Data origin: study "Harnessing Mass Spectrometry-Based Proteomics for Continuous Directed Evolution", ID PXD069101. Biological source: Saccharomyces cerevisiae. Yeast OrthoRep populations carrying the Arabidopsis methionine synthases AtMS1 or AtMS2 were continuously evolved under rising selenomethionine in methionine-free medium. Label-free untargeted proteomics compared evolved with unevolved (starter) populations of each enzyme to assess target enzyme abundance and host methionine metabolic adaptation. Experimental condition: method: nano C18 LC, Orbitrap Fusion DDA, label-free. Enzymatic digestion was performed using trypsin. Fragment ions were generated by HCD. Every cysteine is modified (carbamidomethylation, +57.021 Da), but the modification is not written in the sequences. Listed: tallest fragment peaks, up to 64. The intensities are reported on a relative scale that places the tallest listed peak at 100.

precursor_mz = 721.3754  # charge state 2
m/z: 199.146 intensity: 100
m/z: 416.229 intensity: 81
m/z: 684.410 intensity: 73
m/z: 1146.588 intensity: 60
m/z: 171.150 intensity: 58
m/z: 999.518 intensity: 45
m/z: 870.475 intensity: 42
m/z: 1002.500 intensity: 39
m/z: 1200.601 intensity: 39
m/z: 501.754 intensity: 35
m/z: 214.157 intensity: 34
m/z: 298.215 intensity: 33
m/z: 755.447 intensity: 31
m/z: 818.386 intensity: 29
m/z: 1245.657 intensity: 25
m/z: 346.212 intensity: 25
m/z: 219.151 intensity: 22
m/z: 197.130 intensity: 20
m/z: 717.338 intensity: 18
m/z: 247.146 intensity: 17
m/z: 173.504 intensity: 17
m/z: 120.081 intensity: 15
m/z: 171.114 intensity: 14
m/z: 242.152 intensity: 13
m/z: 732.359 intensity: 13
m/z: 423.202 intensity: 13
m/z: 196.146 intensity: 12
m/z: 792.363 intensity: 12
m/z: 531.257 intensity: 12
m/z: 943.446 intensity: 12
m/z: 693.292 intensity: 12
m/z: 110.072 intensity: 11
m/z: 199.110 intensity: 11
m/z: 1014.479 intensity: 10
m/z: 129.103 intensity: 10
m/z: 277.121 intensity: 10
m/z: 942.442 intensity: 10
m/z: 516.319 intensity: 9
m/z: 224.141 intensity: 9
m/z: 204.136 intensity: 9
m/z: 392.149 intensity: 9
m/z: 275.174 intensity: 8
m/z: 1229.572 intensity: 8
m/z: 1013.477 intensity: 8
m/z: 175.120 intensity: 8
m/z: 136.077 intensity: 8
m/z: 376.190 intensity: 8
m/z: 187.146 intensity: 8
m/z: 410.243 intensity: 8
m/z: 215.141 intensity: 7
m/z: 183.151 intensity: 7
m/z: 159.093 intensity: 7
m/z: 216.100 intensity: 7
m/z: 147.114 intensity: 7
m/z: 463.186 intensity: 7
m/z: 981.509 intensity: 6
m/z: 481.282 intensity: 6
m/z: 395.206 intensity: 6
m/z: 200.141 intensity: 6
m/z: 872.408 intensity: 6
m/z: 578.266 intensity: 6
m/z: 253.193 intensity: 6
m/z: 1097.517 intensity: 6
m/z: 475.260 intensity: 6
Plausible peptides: {"QLPTPLVDDMNAK": "99%"}
Modified residues: none | Molecular formula: C62H104N16O21S | Theoretical neutral mass: 1440.7283 Da | Intensity explained: 18% | Backbone bonds with an ion: 6 of 12 | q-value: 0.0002 | Protein match: Uncharacterized protein YGL117W (YGL117W, P53133) | Protein positions: 105-117 | Observed mass: 1440.736 Da | Stretches of unproven order: Q1-L2, P3-T4, P5-L6, D9-A12
Labelled peaks: 147.114 (y1 +K), 578.266 (y5), 693.292 (y6 +D), 792.363 (y7 +V), 1002.500 (y9 +PL), 501.754 (y9(2+)), 1200.601 (y11 +PT), 242.152 (b2 +QL), 129.103 (y1-18), 200.141 (y2-18), 224.141 (b2-18), 214.157 (a2)